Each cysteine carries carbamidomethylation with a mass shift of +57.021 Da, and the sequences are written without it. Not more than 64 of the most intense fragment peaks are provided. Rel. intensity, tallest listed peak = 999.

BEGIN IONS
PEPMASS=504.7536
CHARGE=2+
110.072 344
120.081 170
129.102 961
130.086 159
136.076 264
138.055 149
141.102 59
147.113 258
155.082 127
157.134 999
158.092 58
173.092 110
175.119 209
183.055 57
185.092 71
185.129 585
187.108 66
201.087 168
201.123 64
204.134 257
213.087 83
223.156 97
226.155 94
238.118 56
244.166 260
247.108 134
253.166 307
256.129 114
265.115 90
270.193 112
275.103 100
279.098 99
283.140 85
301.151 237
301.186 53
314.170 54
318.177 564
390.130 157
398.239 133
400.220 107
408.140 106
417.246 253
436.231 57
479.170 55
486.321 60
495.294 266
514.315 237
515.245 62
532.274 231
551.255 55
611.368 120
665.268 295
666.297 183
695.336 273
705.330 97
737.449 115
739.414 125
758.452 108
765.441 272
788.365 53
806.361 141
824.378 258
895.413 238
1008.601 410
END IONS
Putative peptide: LAEYDVNGK, secure, 99%
Calculated monoisotopic mass: 1007.4924 Da
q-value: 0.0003
Assignments:
- 157.134: a2
- 129.102: y1-18
- 185.129: b2
- 318.177: y3
- 695.336: y6
- 136.076: immonium Y
- 147.113: y1
- 824.378: y7
- 204.134: y2
- 417.246: y4
- 895.413: y8
- 301.151: y3-17
- 532.274: y5
- 201.087: internal-AE
- 130.086: y1-17
- 390.130: internal-EYD-18
- 806.361: y7-18
- 173.092: internal-AE-28
- 400.220: y4-17
- 408.140: internal-EYD
- 279.098: internal-YD
- 187.108: y2-17
- 515.245: y5-17
- 314.170: b3

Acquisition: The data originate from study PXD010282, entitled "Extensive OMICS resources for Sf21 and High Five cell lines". Species listed for the study: Spodoptera frugiperda and Trichoplusia ni. Recorded for this sample: strain: Sf21; material: cells; extract: tryptic peptides, high pH reversed-phase prefractionated; method: MaxQuant Andromeda peak list, HCD FTMS. Proteins were digested with trypsin. The software merged each recognised isotope cluster into one peak at charge 1.